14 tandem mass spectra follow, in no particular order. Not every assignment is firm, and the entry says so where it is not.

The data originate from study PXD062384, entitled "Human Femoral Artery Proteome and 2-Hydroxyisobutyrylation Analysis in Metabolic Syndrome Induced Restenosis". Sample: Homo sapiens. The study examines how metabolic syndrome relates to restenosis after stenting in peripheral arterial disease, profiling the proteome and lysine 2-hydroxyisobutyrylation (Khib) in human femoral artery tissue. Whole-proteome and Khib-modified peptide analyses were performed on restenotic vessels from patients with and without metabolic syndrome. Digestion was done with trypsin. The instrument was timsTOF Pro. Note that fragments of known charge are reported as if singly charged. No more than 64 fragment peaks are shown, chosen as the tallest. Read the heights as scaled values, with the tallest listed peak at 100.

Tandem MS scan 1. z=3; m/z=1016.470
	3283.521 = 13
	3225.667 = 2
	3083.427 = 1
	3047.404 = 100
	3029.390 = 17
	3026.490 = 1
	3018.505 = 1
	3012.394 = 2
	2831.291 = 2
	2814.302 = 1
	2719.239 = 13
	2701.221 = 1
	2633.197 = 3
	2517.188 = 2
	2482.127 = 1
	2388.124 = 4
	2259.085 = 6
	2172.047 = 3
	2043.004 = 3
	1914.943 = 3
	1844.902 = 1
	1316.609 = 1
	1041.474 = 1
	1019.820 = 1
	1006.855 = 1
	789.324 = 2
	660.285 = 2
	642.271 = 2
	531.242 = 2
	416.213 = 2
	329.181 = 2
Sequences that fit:
1) TNISDEESEQATEMLVHNAQN(+0.98)LMQSVK, 0.30
2) TNISDEESEQATEMLVHN(+0.98)AQNLMQSVK, 0.30
3) TNISDEESEQATEMLVHNAQ(+0.98)NLMQSVK, 0.10
4) TNISDEESEQATEMLVHNAQNLMQ(+0.98)SVK, 0.10
Ions assigned for the leading candidate:
m/z 329.181: b3+
m/z 416.213: b4+
m/z 531.242: b5+
m/z 642.271: b6-H2O+
m/z 660.285: b6+
m/z 789.324: b7+
m/z 1041.474: b19-H2O++
m/z 1316.609: y23++
m/z 1914.943: y17+
m/z 2043.004: y18+
m/z 2172.047: y19+
m/z 2259.085: y20+
m/z 2388.124: y21+
m/z 2517.188: y22+
m/z 2701.221: y24-H2O+
m/z 2719.239: y24+
m/z 2814.302: y25-H2O+
m/z 3047.404: parent+

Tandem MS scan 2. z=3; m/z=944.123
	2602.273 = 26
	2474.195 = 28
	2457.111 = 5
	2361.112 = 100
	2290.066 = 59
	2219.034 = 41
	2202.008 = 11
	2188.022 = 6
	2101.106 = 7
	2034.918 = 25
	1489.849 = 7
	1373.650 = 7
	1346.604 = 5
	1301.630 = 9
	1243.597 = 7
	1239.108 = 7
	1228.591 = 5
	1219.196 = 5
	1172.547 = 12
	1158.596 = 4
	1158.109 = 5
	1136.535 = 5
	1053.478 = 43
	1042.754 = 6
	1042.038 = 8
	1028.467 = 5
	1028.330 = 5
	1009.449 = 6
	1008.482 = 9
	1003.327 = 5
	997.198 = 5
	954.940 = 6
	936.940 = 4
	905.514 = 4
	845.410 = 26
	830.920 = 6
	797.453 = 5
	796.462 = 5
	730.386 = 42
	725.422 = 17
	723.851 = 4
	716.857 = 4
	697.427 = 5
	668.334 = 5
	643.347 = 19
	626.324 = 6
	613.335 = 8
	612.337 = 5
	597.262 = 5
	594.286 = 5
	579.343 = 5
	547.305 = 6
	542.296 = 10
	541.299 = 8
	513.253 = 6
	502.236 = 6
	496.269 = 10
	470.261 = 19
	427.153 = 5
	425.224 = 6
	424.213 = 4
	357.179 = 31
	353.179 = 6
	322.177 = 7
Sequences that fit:
1) VEQIAAIAQELNELDYYDSPSVNAR, carrying a sodium ion in place of a proton (+21.982 Da) at an undetermined site, 0.40
Ions assigned:
m/z 322.177: y6++
m/z 357.179: b3+
m/z 470.261: b4+
m/z 541.299: b5+
m/z 612.337: b6+
m/z 626.324: y6-NH3+
m/z 643.347: y6+
m/z 697.427: a7+
m/z 725.422: b7+
m/z 730.386: y7+
m/z 796.462: b8+
m/z 845.410: y8+
m/z 1008.482: y9+
m/z 1009.449: y17-NH3++
m/z 1053.478: y18++
m/z 1136.535: y20-H2O++
m/z 1172.547: y21-NH3++
m/z 1228.591: y22-H2O++
m/z 1301.630: y23++
m/z 2034.918: y17+
m/z 2188.022: b19+
m/z 2202.008: y19-NH3+
m/z 2219.034: y19+
m/z 2290.066: y20+
m/z 2361.112: y21+
m/z 2474.195: y22+
m/z 2602.273: y23+

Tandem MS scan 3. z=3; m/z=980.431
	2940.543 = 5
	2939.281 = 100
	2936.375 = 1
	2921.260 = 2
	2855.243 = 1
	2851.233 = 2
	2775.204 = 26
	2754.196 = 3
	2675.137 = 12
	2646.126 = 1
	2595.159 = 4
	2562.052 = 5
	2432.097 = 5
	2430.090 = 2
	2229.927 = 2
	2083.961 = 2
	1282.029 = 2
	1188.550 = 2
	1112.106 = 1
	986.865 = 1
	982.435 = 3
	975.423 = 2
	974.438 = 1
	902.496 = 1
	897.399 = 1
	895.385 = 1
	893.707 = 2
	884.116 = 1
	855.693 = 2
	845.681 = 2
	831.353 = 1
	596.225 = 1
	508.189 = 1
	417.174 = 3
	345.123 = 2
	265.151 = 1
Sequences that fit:
1) SPC(+57.02)YGYQWVSEEHEEAHHTAYLVF, 0.60
Ions assigned:
m/z 265.151: y2+
m/z 345.123: b3+
m/z 508.189: b4+
m/z 974.438: parent-H2O+++
m/z 2083.961: y17+
m/z 2432.097: y20+
m/z 2562.052: b21+
m/z 2595.159: y21+
m/z 2675.137: b22+
m/z 2939.281: parent+

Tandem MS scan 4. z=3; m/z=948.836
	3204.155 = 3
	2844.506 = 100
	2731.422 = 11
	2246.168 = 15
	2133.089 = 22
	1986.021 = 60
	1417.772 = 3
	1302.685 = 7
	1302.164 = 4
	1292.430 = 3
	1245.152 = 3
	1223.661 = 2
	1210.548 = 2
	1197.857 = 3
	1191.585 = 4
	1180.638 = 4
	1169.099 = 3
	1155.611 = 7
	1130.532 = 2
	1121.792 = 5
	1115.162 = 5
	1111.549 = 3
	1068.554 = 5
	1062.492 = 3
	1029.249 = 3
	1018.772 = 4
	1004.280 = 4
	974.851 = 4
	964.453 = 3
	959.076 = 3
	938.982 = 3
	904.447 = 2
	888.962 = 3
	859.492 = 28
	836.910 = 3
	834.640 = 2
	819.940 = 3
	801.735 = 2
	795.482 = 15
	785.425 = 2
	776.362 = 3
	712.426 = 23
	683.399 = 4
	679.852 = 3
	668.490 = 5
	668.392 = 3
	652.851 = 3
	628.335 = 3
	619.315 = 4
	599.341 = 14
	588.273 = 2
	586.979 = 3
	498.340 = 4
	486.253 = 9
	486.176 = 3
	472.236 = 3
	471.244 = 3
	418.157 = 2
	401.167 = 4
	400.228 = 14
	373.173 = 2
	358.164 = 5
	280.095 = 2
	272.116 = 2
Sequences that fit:
1) LKDELLFPSWEALFSGSEGPLKPGAR, 0.90
Modified residues: none; Elemental formula: C132H202N32O38; From protein: Collagen alpha-1(XVIII) chain (COL18A1, P39060); Specificity: one end was not made by the enzyme
Ions assigned:
m/z 358.164: int. DEL
m/z 373.173: int. KDE
m/z 400.228: y4+
m/z 471.244: int. DELL
m/z 486.253: b4+
m/z 599.341: b5+
m/z 679.852: b11++
m/z 712.426: b6+
m/z 795.482: y8+
m/z 859.492: b7+
m/z 888.962: b15++
m/z 1155.611: y12+
m/z 1302.164: y24++
m/z 1302.685: y13+
m/z 1986.021: y19+
m/z 2133.089: y20+
m/z 2246.168: y21+
m/z 2731.422: y25+
m/z 2844.506: parent+

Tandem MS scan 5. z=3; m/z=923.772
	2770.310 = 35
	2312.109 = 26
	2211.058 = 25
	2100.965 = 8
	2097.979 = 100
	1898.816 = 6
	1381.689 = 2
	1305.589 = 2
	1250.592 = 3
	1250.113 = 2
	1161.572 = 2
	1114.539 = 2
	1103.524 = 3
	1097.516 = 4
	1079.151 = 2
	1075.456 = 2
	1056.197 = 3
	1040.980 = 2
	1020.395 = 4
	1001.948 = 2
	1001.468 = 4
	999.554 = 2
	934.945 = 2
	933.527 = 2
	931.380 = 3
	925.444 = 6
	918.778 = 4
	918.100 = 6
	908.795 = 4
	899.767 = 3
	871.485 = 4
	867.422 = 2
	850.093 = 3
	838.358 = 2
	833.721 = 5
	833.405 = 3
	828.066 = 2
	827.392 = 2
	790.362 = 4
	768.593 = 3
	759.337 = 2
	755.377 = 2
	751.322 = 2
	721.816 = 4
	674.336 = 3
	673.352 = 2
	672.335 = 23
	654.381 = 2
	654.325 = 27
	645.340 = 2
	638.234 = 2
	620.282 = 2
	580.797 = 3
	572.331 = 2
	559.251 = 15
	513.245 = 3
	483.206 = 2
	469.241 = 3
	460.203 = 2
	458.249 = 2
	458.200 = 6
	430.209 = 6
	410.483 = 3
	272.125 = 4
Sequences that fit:
1) GDVWTLPDQC(+57.02)HTVTC(+57.02)QPDGQTLLK, 0.90
Modified residues: carbamidomethylation on C10 and carbamidomethylation on C15; Elemental formula: C118H185N33O40S2; From protein: von Willebrand factor (VWF, P04275); Specificity: one end was not made by the enzyme
Ions assigned:
m/z 272.125: b3+
m/z 430.209: a4+
m/z 458.200: b4+
m/z 559.251: b5+
m/z 638.234: int. PDQC(+57.02)H
m/z 654.325: b6-H2O+
m/z 672.335: b6+
m/z 833.405: y21+++
m/z 871.485: y8+
m/z 918.100: parent-NH3+++
m/z 934.945: y16-NH3++
m/z 999.554: y9+
m/z 1040.980: y18-NH3++
m/z 1075.456: b19-H2O++
m/z 1097.516: y19-NH3++
m/z 1898.816: b16+
m/z 2097.979: y18+
m/z 2211.058: y19+
m/z 2312.109: y20+

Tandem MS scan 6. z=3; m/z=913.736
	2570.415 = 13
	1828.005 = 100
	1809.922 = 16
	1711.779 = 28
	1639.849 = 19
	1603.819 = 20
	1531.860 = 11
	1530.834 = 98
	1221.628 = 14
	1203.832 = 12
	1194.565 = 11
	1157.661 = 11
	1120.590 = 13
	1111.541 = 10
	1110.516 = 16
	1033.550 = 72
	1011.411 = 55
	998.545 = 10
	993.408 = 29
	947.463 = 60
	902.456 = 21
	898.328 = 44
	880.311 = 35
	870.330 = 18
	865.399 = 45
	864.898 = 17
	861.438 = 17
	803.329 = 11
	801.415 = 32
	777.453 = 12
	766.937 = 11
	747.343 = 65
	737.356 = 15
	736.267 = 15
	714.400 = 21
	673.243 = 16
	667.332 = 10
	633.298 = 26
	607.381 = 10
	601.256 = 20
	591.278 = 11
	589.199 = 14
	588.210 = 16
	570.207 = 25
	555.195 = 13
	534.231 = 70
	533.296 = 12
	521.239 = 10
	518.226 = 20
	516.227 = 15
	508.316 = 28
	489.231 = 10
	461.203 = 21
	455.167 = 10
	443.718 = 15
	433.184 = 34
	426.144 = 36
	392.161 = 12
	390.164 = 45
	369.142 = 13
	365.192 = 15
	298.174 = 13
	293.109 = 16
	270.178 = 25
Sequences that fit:
1) DGSC(+57.02)SVEYIPYEAGTYSLNVTYGGH, 0.90
Modified residues: carbamidomethylation on C4; Elemental formula: C120H171N29O43S; From protein: Filamin-A (FLNA, P21333); Specificity: one end was not made by the enzyme
Ions assigned:
m/z 390.164: int. PYE
m/z 433.184: y4+
m/z 461.203: int. PYEA
m/z 518.226: int. PYEAG
m/z 534.231: y5+
m/z 588.210: b6-H2O+
m/z 633.298: y6+
m/z 747.343: y7+
m/z 864.898: y16++
m/z 870.330: a8+
m/z 880.311: b8-H2O+
m/z 898.328: b8+
m/z 947.463: y9+
m/z 993.408: b9-H2O+
m/z 1011.411: b9+
m/z 1110.516: y10+

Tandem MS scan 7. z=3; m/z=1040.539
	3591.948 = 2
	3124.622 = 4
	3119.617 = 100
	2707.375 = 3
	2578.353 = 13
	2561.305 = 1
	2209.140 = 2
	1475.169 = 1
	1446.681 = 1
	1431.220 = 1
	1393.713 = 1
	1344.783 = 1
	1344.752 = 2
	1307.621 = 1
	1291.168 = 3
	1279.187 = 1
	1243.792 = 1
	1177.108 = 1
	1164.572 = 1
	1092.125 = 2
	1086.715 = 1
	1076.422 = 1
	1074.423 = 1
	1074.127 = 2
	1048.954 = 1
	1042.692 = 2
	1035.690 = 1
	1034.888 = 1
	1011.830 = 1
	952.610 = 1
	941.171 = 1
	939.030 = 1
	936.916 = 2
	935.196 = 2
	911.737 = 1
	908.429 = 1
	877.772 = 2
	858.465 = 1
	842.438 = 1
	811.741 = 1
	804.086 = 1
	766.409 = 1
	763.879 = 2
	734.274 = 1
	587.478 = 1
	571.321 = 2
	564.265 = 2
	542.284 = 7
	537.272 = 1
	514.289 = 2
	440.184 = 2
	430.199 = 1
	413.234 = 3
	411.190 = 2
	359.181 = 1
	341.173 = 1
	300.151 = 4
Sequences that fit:
1) GLELEPGAGLFVAQAGGADPDKFQGVIAELK and a sodium ion in place of a proton (+21.982 Da), position not fixed by the fragments, 0.40
Ions assigned:
m/z 300.151: b3+
m/z 413.234: b4+
m/z 514.289: a5+
m/z 542.284: b5+
m/z 1177.108: y23++
m/z 1344.752: y12+
m/z 2561.305: y26-NH3+
m/z 2578.353: y26+
m/z 2707.375: y27+
m/z 3119.617: parent+

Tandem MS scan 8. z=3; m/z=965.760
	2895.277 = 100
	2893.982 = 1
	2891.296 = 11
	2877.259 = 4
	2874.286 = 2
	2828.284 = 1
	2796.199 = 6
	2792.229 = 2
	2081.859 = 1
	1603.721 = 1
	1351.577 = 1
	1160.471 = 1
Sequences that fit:
1) VPFDAATLHTSTAMAAQHGMDDDGTGQK, carrying a sodium ion in place of a proton (+21.982 Da) at an undetermined site, 0.40
Ions assigned:
m/z 2796.199: y27+
m/z 2895.277: parent+

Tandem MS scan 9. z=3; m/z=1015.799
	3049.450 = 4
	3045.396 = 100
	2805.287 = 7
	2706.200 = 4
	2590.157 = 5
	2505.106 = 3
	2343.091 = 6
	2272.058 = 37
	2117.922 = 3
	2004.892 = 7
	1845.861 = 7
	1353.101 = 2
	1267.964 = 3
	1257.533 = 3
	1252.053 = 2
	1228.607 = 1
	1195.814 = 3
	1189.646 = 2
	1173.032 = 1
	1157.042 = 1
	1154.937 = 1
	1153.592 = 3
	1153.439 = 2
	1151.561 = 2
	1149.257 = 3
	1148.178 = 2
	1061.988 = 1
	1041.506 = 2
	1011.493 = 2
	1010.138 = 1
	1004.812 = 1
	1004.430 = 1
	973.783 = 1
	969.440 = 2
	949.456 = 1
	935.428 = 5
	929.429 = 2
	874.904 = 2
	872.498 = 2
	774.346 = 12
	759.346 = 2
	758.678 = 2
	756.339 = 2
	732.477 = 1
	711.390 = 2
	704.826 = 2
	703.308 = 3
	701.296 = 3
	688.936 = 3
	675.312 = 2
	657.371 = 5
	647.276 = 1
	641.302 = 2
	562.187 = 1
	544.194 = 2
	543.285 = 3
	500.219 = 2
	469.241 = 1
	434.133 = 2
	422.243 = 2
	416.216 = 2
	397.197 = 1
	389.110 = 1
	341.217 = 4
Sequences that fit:
1) GALVDSC(+57.02)APGLC(+57.02)PDWDSWDASKPVTNAR, 0.90
Modified residues: carbamidomethylation on C7 and carbamidomethylation on C12; Elemental formula: C130H197N37O44S2; From protein: Filamin-A (FLNA, P21333); Specificity: one end was not made by the enzyme
Ions assigned:
m/z 341.217: b4+
m/z 434.133: int. DSC(+57.02)A
m/z 543.285: b6+
m/z 657.371: y6+
m/z 675.312: a7+
m/z 703.308: b7+
m/z 756.339: b8-H2O+
m/z 774.346: b8+
m/z 872.498: y8+
m/z 935.428: y25+++
m/z 1010.138: parent-NH3+++
m/z 1041.506: b11+
m/z 1252.053: y22++
m/z 1353.101: y24++
m/z 2004.892: y17+
m/z 2272.058: y20+
m/z 2343.091: y21+
m/z 2590.157: y23+
m/z 3045.396: parent+

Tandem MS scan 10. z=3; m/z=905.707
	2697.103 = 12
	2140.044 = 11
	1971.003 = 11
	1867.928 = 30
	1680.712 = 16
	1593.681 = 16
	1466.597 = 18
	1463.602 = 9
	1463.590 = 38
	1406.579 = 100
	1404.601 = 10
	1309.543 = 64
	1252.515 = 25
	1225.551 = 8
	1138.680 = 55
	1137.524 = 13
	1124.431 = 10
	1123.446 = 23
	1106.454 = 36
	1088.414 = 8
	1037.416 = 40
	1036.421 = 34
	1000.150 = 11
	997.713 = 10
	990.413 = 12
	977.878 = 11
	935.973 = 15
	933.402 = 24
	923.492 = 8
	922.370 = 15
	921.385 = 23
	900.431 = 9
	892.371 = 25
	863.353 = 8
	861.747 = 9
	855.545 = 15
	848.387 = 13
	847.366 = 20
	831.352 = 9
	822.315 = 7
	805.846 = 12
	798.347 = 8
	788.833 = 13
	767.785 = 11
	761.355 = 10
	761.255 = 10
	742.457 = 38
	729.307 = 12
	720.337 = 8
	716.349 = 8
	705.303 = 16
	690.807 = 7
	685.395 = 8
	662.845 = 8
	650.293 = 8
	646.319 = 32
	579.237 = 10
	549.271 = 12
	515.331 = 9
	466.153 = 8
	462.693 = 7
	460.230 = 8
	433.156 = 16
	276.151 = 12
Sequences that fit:
1) C(+119.00)PINC(+57.02)LLGDFGPWSDC(+57.02)DPC(+57.02)IEK, 0.85
Modified residues: cysteinylation on C1, carbamidomethylation on C5, carbamidomethylation on C16 and carbamidomethylation on C19; Elemental formula: C114H171N29O38S5; From protein: Complement component C6 (C6, P13671)
Ions assigned:
m/z 276.151: y2+
m/z 433.156: b3+
m/z 549.271: y4+
m/z 646.319: y5+
m/z 761.255: int. PWSDC(+57.02)D
m/z 761.355: y6+
m/z 805.846: y13++
m/z 863.353: y14++
m/z 921.385: y7+
m/z 933.402: b7+
m/z 990.413: b8+
m/z 1036.421: y8+
m/z 1037.416: y8+ isotope
m/z 1088.414: b9-NH3+
m/z 1123.446: y9+
m/z 1252.515: b10+
m/z 1309.543: b11+
m/z 1406.579: b12+
m/z 1463.590: y12+

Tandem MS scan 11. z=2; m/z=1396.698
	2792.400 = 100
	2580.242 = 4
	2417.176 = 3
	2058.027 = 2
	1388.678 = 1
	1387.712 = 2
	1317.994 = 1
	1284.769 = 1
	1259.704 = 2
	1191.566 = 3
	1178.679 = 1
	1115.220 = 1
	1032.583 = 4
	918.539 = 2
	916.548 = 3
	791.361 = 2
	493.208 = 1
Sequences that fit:
1) IVYN(+0.98)NADGTEINEVEVDPITTFPLK, 0.50
2) IVYNN(+0.98)ADGTEINEVEVDPITTFPLK, 0.40
From protein: Collagen alpha-1(XIV) chain (COL14A1, Q05707)
Ions assigned for the leading candidate:
m/z 791.361: b7+
m/z 916.548: y8+
m/z 1191.566: b11+
m/z 1259.704: y11+
m/z 1387.712: parent-H2O++
m/z 2417.176: y22+
m/z 2580.242: y23+
m/z 2792.400: parent+

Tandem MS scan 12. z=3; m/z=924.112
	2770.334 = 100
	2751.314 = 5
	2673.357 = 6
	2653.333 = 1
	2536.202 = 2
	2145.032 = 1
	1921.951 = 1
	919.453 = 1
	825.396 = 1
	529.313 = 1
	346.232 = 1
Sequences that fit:
1) HPGAHQGNLASGLHSNAIASPGS(+79.97)PSLGR, 0.30
2) HPGAHQGNLASGLHSNAIAS(+79.97)PGSPSLGR, 0.25
Ions assigned for the leading candidate:
m/z 529.313: y5+
m/z 825.396: b17++
m/z 2536.202: y26+
m/z 2770.334: parent+

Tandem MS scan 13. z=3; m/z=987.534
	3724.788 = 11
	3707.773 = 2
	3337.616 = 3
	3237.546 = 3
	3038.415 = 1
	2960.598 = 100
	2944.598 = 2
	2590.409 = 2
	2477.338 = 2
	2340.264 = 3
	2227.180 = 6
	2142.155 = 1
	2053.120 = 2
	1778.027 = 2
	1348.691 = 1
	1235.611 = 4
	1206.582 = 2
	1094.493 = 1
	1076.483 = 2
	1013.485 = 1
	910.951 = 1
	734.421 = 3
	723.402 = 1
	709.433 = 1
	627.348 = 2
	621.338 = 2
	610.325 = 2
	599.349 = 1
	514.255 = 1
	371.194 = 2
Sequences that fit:
1) LQELHLSSN(+0.98)GLESLSPEFLRPVPQLR, 0.40
Ions assigned:
m/z 371.194: b3+
m/z 621.338: b5+
m/z 709.433: y6+
m/z 734.421: b6+
m/z 2053.120: y18+
m/z 2227.180: y20+
m/z 2340.264: y21+
m/z 2477.338: y22+
m/z 2590.409: y23+
m/z 2960.598: parent+

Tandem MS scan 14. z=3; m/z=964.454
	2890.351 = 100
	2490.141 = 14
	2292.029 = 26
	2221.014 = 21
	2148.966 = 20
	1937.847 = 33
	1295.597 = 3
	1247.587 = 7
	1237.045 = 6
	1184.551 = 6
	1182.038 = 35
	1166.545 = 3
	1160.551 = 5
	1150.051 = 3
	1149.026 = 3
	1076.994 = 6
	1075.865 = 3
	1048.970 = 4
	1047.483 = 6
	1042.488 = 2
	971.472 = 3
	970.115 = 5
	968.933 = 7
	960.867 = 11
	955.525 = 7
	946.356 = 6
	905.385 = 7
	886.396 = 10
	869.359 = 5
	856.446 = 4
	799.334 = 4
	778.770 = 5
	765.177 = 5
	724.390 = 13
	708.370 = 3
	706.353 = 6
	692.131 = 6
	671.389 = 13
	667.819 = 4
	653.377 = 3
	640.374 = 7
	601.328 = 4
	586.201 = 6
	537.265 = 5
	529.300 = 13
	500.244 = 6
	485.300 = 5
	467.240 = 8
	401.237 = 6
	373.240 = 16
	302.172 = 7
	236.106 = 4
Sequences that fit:
1) TSIVQAAAGGVPGGGSN(+0.98)N(+0.98)GKTPVC(+57.02)HQC(+57.02)HK, 0.65
Ions assigned:
m/z 302.172: b3+
m/z 401.237: b4+
m/z 529.300: b5+
m/z 667.819: y11-NH3++
m/z 724.390: b8-H2O+
m/z 856.446: b10+
m/z 869.359: y6+
m/z 955.525: b11+
m/z 968.933: y18++
m/z 1160.551: b25++
m/z 1182.038: y24++
m/z 1237.045: y25-H2O++
m/z 1295.597: y26++
m/z 2221.014: y22+
m/z 2292.029: y23+